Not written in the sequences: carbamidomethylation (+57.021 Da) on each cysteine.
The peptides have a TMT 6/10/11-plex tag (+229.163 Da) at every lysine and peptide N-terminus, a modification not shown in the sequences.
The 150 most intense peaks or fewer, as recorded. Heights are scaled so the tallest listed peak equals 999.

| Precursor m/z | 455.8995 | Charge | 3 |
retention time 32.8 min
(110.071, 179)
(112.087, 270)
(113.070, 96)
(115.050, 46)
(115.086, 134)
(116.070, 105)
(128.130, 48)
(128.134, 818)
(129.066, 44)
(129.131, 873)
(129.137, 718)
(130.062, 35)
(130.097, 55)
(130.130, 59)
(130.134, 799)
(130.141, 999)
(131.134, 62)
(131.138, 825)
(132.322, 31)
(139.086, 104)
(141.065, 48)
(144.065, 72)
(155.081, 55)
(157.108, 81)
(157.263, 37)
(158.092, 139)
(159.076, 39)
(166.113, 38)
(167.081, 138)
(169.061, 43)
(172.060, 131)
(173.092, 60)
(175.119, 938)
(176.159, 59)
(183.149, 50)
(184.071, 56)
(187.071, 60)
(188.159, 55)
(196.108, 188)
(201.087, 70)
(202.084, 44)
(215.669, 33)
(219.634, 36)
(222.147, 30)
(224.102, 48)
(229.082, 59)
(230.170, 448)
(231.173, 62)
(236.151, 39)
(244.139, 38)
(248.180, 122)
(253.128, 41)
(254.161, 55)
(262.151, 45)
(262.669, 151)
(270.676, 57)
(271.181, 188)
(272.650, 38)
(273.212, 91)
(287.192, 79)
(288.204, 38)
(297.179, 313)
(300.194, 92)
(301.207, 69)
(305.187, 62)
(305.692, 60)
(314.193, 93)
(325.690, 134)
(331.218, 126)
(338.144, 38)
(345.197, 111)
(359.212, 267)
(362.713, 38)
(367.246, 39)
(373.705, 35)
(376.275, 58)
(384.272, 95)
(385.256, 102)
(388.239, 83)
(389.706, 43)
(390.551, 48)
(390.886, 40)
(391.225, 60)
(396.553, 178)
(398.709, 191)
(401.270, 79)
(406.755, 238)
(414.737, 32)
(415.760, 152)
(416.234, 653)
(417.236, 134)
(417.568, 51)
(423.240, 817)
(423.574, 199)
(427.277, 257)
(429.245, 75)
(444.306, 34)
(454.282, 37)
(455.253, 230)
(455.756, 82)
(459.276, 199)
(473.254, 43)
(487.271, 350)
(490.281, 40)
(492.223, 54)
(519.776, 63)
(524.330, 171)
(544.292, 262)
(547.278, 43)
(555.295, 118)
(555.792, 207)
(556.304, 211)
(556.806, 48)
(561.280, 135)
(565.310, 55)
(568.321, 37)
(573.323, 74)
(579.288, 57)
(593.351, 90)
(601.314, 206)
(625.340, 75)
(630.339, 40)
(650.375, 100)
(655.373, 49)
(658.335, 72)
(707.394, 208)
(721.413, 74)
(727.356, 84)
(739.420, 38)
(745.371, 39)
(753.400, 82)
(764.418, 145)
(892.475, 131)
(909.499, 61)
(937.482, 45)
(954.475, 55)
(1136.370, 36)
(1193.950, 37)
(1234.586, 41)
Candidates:
- EGAGGGS(ph)PLRR [99%]
Modified residues: phosphorylation on S7 | Chemical formula: C50[13C]4H94N18[15N]O20P | Monoisotopic mass: 1364.6765 Da | Matched intensity: 60% | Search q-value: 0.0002 | Protein match: Nck-associated protein 5-like (NCKAP5L, Q9HCH0) | Position in protein: 942-952 | Taxon: Homo sapiens
Identified fragments: {"112.087": "imm. R-NH3", "115.050": "int. GG", "128.130": "reporter", "128.134": "reporter", "129.066": "int. GA", "129.131": "reporter", "129.137": "reporter", "130.130": "reporter", "130.134": "reporter", "130.141": "reporter", "131.134": "reporter", "131.138": "reporter", "157.108": "y1-H2O", "158.092": "y1-NH3", "166.113": "y2^2", "175.119": "y1", "230.170": "intact tag", "231.173": "intact tag M+1", "262.669": "y4-NH3^2", "271.181": "y4^2", "314.193": "y2-NH3", "331.218": "y2", "359.212": "b1", "362.713": "y7-H3PO4^2", "367.246": "int. PLR", "388.239": "a2", "391.225": "y8-H3PO4^2", "416.234": "b2", "417.236": "b2 M+1", "423.240": "parent-H3PO4^3", "423.574": "parent-H3PO4^3 M+1", "427.277": "y3-NH3", "444.306": "y3", "459.276": "a3", "487.271": "b3", "524.330": "y4-NH3", "544.292": "b4", "573.323": "a5", "601.314": "b5", "630.339": "a6", "658.335": "b6", "727.356": "b7-H3PO4", "909.499": "y10-H3PO4"}

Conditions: The sample under study is from Homo sapiens. Sample details: material: biliary tract cancer cells; strain: KKU-100; time: 30 min; extract: Fe(III)-IMAC phosphopeptide enrichment. Digest: trypsin. Analysis was carried out on Q Exactive.